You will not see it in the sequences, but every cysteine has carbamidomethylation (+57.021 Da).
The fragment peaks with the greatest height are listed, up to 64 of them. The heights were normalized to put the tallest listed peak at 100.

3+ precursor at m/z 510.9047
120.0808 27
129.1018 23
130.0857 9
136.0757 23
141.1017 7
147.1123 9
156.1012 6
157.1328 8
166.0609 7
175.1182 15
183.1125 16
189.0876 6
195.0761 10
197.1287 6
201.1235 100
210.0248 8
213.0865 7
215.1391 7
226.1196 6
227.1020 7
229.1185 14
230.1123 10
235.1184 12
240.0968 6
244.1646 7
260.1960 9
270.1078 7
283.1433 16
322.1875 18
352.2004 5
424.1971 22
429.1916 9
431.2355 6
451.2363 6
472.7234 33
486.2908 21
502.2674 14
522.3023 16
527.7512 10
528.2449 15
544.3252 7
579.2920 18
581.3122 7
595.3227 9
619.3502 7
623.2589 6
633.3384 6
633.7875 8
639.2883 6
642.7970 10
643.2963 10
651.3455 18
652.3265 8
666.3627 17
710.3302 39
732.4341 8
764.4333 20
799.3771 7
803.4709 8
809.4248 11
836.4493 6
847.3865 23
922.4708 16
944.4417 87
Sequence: DLETQPHMQEFR
Conf.: secure, 99%
Precursor error: -0.7 ppm; Matched intensity: 52%; Bond coverage: 8 of 11; Source protein: Prolyl 3-hydroxylase 1 (P3H1, Q32P28); Organism: Homo sapiens; Measured neutral mass: 1529.692 Da; Order taken from the database: D1-L2, E3-Q5
Matched peaks:
120.0808	Imm-F
175.1182	y1
201.1235	a2
226.1196	y3^2
229.1185	b2
230.1123	int(TQ)
235.1184	int(PH)
322.1875	y2
424.1971	y6^2
451.2363	y3
472.7234	y7^2
527.7512	y8-18^2
528.2449	y8-17^2
579.2920	y4
623.2589	int(PHMQE)
642.7970	y10-18^2
643.2963	y10-18^2 iso1
710.3302	y5
847.3865	y6
944.4417	y7

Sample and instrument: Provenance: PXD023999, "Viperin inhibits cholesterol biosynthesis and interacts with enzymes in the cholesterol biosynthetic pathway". The biological source of the sample is Homo sapiens. Experimental condition: strain: HEK293T; material: cells; genotype: 3x-FLAG empty vector; treatment: anti-FLAG pull-down; extract: anti-FLAG immunoprecipitation. Digestion enzyme: trypsin. Instrument = Orbitrap Fusion; fragmentation = HCD.